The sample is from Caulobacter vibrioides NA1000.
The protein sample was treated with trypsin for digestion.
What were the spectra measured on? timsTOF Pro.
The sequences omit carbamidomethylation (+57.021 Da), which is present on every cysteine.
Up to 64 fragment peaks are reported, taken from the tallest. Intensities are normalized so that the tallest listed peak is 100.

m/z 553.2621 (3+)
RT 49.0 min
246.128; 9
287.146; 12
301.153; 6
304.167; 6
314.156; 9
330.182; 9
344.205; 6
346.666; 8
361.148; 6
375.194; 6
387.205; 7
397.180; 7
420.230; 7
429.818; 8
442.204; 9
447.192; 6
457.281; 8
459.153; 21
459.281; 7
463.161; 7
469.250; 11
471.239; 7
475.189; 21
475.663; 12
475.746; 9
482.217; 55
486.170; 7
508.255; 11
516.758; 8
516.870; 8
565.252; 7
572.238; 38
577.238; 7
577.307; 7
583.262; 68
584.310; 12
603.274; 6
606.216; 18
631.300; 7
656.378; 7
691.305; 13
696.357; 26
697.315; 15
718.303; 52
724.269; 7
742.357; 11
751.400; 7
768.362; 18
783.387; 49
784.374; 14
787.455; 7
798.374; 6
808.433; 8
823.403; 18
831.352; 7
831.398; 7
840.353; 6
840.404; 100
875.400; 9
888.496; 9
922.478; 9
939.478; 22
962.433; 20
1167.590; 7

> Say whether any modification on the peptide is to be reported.
None to report.

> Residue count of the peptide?
Number of residues: 14.

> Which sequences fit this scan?
IMDDPFVGSLTFCR
Reliability: 99%

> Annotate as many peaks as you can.
- internal-FVG, 304.167
- a4, 447.192
- internal-MDDP, 459.153
- b4, 475.189
- y3, 482.217
- y4-H2O, 565.252
- b5, 572.238
- y4, 583.262
- y5, 696.357
- y6, 783.387
- y7, 840.404
- b8, 875.400
- y8, 939.478
- b9, 962.433

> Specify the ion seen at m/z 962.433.
At m/z 962.433 the ion is b9, which denotes the first 9 residues (IMDDPFVGS), charge 1+.

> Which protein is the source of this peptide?
Elongation factor G (fusA, B8H414), residues 316 to 329.

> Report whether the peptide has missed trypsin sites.
No, none.